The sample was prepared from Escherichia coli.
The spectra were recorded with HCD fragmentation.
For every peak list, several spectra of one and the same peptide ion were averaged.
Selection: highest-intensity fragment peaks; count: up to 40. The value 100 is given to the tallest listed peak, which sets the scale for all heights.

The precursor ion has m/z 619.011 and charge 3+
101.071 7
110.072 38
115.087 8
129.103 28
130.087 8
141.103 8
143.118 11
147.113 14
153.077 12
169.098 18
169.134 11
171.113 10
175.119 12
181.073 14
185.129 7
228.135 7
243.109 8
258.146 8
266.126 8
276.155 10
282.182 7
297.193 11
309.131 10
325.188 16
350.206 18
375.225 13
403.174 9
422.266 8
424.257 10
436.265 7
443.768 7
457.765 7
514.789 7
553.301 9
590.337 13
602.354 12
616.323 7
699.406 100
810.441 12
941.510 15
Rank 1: (carb)-HQKPVPALNQPGGIVEK (0.98)
Modifications: carbamylation on the N-terminus; Chemical formula: C82H135N25O24; Explained intensity: 83%; Protein: Large ribosomal subunit protein uL24 (rplX, P60624)
Fragment annotation: 101.071 immonium Q | 110.072 immonium H | 129.103 y_1-H2O | 130.087 y_1-NH3 | 141.103 int. PA-CO | 143.118 int. GI-CO | 147.113 y_1 | 153.077 a_1 | 169.098 int. PA | 171.113 int. GI | 181.073 b_1 | 185.129 int. AL | 228.135 int. LN | 243.109 int. NQ | 258.146 y_2-H2O | 276.155 y_2 | 282.182 int. PAL | 309.131 b_2 | 325.188 int. PGGI | 350.206 y_7(2+) | 375.225 y_3 | 424.257 int. PGGIV | 457.765 b_8(2+) | 514.789 b_9(2+) | 553.301 int. PGGIVE | 602.354 y_6 | 616.323 b_5-NH3 | 699.406 y_7 | 810.441 y_8-NH3 | 941.510 y_9